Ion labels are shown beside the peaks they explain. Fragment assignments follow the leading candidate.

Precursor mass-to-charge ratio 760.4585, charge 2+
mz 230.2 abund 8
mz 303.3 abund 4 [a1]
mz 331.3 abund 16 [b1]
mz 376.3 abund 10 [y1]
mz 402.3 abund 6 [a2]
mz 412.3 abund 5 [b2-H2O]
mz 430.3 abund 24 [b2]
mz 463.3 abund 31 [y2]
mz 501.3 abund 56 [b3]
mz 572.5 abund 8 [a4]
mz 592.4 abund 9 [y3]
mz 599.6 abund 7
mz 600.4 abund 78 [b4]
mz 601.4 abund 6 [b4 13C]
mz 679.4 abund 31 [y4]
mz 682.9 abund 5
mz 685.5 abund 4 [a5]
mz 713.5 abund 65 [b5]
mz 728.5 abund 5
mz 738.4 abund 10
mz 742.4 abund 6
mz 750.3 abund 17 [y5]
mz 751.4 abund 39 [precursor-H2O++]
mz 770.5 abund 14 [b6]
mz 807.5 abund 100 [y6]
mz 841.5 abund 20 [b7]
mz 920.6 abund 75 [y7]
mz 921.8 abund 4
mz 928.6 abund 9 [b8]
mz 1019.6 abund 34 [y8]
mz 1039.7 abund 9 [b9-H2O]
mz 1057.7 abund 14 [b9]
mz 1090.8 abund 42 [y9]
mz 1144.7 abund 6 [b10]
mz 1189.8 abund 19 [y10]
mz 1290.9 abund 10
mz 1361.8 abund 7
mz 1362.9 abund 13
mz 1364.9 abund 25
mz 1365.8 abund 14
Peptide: [TMT6plex]-TVAVIGASESK[TMT6plex] [0.99]
Mods: a TMT 6/10/11-plex tag on the N-terminus and a TMT 6/10/11-plex tag on K11; Chemical formula: C61[13C]8H120N14[15N]2O21; Calculated monoisotopic mass: 1518.9023 Da; Intensity explained: 87%; Backbone bonds with an ion: 10 of 10; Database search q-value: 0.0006

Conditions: Organism of origin: Paratrimastix pyriformis. The sample: material: cells; tmt channels: differential centrifugation subcellular fractions (LOPIT). enzyme=trypsin. Fragmentation by CID; spectra measured on Orbitrap Fusion. Low-resolution MS/MS; allow 0.5 m/z on fragment masses.